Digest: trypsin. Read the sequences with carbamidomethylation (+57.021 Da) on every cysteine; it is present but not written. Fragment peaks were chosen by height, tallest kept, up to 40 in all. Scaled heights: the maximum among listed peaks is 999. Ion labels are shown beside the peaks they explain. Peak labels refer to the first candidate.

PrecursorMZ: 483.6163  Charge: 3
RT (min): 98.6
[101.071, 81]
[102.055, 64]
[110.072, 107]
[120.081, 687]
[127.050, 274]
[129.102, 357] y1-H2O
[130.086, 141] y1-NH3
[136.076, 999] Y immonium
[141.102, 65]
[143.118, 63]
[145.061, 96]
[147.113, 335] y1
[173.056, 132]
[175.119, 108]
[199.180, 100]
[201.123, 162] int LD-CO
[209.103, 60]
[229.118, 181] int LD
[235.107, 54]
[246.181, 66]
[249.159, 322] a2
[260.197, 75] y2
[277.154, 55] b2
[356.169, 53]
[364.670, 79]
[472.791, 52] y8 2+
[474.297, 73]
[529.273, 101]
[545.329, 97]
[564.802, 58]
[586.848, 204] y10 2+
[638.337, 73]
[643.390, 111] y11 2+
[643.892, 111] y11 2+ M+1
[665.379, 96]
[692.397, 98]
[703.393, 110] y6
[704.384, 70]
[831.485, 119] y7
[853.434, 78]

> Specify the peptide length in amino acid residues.
12 amino acid residues.

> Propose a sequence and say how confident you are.
YLDLLKDTNLIK [almost certain, 99%]

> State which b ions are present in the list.
b2.

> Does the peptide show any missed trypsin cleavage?
1 missed, following K6.

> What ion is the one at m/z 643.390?
It is y11 2+ at m/z 643.390: the last 11 residues (LDLLKDTNLIK), charge 2+.